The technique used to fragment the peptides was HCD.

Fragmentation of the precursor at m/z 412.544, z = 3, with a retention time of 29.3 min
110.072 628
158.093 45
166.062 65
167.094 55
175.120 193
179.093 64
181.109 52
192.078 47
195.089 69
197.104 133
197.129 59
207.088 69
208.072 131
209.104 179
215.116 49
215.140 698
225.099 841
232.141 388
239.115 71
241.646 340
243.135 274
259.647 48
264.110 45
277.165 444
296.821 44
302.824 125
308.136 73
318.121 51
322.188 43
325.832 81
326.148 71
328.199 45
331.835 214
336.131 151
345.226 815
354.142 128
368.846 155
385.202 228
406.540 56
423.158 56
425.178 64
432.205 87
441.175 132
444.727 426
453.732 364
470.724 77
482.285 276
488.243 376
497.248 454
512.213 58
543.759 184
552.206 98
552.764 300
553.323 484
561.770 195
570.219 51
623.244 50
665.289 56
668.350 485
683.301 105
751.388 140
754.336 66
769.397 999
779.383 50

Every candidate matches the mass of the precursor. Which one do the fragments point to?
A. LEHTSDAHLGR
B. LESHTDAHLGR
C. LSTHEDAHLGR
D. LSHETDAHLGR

Choice B, LESHTDAHLGR. Matches among the b and y ions: 13 for A, 16 for B, 11 for C and 13 for D.

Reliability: high, 99%
Assigned peaks: 769.397 is y7 | 225.099 is int. SH | 345.226 is y3 | 215.140 is a2 | 110.072 is H immonium | 668.350 is y6 | 553.323 is y5 | 497.248 is y9++ | 277.165 is y5++ | 444.727 is y8-H2O++ | 232.141 is y2 | 488.243 is y9-H2O++ | 453.732 is y8++ | 241.646 is y4++ | 552.764 is y10-H2O++ | 482.285 is y4 | 243.135 is b2 | 385.202 is y7++ | 331.835 is y9+++ | 561.770 is y10++ | 175.120 is y1 | 209.104 is int. AH | 336.131 is int. ESH-H2O | 751.388 is y7-H2O | 197.104 is int. SH-CO | 441.175 is int. SHTD | 354.142 is int. ESH | 302.824 is y8+++ | 683.301 is b6 | 308.136 is int. SHT-H2O | 326.148 is int. SHT | 239.115 is int. HT | 207.088 is int. SH-H2O | 754.336 is b7 | 425.178 is int. HTDA | 406.540 is precursor-H2O+++ | 665.289 is b6-H2O | 181.109 is int. AH-CO | 215.116 is y2-NH3 | 328.199 is y3-NH3 | 158.093 is y1-NH3 | 322.188 is int. AHL